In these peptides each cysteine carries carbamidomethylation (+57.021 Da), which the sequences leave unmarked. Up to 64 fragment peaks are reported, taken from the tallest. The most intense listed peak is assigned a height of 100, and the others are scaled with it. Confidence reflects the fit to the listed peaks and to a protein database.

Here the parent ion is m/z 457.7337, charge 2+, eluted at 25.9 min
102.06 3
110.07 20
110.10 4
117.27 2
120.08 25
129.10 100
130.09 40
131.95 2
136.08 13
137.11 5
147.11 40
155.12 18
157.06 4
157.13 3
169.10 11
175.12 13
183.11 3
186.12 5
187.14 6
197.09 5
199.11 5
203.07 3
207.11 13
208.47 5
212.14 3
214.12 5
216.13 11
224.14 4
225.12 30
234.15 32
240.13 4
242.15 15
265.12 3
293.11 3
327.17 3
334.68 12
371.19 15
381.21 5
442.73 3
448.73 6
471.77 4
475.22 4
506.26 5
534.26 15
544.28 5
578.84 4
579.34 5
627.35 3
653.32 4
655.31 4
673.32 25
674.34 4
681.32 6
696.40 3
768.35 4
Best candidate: [Delta:H(2)C(2)]-SKEYFSK
Conf.: 0.90
Modifications: an acetaldehyde adduct on the N-terminus | Calculated mass: 913.4545 Da | Matched intensity: 69% | Measured neutral mass: 913.453 Da
Peaks accounted for:
- 147.11: y1 +K
- 234.15: y2 +S
- 381.21: y3 +F
- 544.28: y4 +Y
- 673.32: y5 +E
- 242.15: b2 +[Delta:H(2)C(2)]-SK
- 371.19: b3 +E
- 534.26: b4 +Y
- 681.32: b5 +F
- 768.35: b6 +S
- 129.10: y1-H2O
- 130.09: y1-NH3
- 216.13: y2-H2O
- 655.31: y5-H2O
- 224.14: b2-H2O
- 225.12: b2-NH3
- 506.26: a4
- 653.32: a5
- 448.73: parent-H2O^2
- 265.12: int EY-CO
- 293.11: int EY
- 102.06: E immonium
- 120.08: F immonium
- 136.08: Y immonium

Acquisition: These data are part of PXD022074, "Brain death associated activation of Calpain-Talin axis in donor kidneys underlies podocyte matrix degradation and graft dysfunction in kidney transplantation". Species of origin: Homo sapiens. Biopsies homogenised in RIPA with inhibitors; pools of five per outcome separated by SDS-PAGE, lanes cut into horizontal slices, in-gel reduction, alkylation and trypsin digestion; nano-UHPLC-MS/MS on Q Exactive HF, label-free. Sample details: run type: fraction series; material: kidney cortex biopsy, pooled; fraction: gel slice 20. The protein sample was treated with trypsin for digestion. Measured on Q Exactive HF.